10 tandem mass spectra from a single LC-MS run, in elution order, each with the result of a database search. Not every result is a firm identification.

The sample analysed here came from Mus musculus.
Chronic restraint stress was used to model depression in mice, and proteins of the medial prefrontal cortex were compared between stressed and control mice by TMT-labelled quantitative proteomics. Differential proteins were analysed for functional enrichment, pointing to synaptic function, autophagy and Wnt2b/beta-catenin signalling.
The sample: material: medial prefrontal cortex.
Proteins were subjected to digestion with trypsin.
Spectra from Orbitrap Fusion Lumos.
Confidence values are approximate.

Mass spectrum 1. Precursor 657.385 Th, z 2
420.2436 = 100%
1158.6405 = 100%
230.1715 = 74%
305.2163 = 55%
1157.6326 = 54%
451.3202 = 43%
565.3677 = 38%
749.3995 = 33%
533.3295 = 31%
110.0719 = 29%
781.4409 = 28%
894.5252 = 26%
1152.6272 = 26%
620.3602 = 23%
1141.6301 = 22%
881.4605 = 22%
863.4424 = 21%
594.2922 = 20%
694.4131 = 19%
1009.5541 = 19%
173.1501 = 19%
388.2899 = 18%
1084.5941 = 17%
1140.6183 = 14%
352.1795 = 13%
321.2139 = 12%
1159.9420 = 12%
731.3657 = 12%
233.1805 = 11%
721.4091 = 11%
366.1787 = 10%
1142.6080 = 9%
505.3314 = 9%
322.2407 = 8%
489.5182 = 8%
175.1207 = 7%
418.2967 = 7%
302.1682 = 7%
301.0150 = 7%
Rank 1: unidentified
Neutral mass: 1312.755 Da

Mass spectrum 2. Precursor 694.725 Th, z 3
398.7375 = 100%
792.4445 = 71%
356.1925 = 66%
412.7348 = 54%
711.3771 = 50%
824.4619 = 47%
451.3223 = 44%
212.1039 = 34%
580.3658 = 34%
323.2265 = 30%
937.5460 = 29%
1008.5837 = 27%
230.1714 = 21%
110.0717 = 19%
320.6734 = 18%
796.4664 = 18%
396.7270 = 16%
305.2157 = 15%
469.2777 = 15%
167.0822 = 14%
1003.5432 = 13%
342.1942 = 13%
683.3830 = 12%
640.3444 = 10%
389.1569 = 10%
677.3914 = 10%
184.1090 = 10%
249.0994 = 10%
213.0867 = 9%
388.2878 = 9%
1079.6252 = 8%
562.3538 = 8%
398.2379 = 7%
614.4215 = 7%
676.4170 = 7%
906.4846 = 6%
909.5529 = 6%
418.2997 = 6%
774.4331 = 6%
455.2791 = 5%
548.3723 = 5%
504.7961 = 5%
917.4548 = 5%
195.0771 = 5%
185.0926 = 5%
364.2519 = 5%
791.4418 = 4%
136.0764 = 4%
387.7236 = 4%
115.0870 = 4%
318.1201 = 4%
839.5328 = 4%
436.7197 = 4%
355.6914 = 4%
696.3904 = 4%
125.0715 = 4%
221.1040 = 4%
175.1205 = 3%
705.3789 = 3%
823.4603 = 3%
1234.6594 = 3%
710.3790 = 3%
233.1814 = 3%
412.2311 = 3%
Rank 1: (tmtpro)-ASVETQPGNEASRK(tmtpro)
Posterior probability: 40%
Neutral mass: 2081.153 Da
Annotation:
y1: 451.3223
y6: 1008.5837
y6^2+: 504.7961
y10^2+: 696.3904
b3: 562.3538
b5: 792.4445
b5-18: 774.4331
whole tag: 305.2157

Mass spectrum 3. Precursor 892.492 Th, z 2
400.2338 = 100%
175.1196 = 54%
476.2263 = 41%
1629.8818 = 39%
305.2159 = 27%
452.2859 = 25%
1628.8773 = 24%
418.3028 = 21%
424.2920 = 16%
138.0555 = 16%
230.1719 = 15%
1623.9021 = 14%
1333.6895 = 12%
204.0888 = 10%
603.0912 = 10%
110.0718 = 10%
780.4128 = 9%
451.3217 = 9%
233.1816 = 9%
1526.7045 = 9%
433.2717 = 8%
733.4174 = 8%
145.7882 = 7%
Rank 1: unassigned
Neutral mass: 1782.969 Da

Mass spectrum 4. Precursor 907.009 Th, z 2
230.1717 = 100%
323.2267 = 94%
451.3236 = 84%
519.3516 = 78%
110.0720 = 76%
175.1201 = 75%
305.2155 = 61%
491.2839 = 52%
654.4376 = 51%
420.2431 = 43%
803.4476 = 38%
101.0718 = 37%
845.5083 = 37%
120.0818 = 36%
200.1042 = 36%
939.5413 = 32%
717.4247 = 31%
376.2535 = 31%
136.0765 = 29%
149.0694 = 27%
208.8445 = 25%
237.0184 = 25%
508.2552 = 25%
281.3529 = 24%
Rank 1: unassigned
Neutral mass: 1812.003 Da

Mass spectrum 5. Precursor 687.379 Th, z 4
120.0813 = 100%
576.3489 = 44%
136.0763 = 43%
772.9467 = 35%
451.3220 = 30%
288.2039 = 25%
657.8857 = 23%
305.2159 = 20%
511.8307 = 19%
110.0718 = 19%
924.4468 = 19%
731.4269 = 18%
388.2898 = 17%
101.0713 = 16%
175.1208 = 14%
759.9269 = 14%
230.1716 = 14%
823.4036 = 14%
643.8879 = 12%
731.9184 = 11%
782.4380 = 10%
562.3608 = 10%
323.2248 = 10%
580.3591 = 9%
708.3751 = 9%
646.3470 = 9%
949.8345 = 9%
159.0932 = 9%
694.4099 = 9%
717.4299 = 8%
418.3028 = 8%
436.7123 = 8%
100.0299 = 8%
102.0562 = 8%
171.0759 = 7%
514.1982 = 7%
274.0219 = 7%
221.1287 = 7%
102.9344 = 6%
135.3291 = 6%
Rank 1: no peptide assigned
Neutral mass: 2745.487 Da

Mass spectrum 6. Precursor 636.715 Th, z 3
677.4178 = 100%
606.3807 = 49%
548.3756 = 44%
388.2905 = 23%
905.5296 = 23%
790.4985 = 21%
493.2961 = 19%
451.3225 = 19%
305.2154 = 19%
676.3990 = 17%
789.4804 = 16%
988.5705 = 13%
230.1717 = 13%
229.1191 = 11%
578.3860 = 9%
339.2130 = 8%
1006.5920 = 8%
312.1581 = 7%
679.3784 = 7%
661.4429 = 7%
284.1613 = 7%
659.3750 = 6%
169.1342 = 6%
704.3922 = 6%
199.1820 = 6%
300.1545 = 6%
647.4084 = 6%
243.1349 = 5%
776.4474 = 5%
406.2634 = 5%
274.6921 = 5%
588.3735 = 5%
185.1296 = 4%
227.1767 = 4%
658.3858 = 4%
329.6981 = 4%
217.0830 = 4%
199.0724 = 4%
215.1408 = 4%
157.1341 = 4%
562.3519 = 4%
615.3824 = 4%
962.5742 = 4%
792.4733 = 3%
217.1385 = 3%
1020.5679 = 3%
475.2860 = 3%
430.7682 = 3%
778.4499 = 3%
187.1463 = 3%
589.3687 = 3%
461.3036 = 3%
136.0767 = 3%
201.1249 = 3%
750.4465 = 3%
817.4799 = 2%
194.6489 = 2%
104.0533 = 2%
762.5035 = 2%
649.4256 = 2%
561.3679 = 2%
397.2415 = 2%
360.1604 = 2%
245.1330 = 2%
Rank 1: none found
Neutral mass: 1907.123 Da

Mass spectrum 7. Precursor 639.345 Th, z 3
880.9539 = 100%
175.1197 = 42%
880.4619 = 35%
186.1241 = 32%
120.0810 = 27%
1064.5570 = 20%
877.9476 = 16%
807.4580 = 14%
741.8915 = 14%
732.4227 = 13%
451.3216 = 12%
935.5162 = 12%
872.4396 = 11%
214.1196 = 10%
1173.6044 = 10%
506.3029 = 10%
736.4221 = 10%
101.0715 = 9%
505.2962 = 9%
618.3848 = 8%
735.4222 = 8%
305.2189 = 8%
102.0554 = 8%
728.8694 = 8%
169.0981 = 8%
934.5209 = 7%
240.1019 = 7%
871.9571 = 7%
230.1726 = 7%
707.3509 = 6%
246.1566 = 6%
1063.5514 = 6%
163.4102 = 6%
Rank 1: not identified
Neutral mass: 1915.013 Da

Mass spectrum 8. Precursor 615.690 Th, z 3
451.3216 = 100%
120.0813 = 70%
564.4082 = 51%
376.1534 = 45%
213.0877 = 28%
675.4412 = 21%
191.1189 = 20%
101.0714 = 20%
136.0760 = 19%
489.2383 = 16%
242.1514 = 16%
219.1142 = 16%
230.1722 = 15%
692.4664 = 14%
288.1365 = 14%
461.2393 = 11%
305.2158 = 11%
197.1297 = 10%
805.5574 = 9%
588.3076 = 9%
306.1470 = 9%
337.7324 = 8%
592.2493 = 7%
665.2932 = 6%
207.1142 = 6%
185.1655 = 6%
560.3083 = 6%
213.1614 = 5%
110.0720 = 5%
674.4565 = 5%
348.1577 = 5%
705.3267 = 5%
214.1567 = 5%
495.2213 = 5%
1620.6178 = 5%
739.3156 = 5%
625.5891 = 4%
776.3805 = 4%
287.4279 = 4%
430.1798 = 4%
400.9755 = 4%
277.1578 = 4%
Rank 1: no peptide assigned
Neutral mass: 1844.048 Da

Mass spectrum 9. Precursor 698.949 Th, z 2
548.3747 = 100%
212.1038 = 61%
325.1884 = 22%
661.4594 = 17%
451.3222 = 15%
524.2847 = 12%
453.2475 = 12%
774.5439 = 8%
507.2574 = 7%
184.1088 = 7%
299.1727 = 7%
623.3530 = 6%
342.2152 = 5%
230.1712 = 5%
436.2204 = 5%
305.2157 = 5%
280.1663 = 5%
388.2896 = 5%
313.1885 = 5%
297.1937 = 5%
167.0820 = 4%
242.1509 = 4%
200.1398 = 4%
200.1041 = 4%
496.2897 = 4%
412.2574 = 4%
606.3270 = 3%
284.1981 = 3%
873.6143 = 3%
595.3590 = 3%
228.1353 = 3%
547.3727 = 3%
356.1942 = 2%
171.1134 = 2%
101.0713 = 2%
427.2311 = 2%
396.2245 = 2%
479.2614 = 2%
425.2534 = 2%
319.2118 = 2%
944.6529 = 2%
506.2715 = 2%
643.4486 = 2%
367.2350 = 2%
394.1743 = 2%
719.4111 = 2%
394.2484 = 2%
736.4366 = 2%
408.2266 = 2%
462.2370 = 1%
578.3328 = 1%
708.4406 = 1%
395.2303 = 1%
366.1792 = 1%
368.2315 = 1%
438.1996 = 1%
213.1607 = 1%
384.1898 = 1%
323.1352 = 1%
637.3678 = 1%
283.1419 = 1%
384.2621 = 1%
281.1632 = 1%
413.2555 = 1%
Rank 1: (tmtpro)-FGNILPK(tmtpro)
Posterior probability: 50%
Neutral mass: 1395.883 Da
Annotation:
y1: 451.3222
y2: 548.3747
y3: 661.4594
y4: 774.5439
b3: 623.3530
b4: 736.4366
y3-18: 643.4486
b3-17: 606.3270
b4-17: 719.4111
a3: 595.3590
a4: 708.4406
whole tag: 305.2157

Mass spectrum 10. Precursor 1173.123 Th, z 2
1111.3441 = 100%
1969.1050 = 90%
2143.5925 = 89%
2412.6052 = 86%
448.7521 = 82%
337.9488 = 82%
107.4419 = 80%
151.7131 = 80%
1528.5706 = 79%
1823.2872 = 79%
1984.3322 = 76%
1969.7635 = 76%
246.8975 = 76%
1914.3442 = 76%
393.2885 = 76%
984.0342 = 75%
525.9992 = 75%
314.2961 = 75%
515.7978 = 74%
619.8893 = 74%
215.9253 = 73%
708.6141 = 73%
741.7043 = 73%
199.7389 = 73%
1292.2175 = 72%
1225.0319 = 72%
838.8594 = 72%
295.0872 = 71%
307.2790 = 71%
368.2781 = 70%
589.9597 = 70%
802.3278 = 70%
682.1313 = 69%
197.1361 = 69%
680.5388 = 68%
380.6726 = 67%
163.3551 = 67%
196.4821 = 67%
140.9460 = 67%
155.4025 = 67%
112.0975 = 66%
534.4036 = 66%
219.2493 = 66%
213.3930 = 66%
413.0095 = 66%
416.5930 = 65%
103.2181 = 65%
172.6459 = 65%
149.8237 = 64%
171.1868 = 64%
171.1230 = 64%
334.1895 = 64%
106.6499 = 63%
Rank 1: (tmtpro)-SVFK(tmtpro)DNQGNVDRDSR
Posterior probability: 55%
Neutral mass: 2344.231 Da
Annotation:
b12: 1969.1050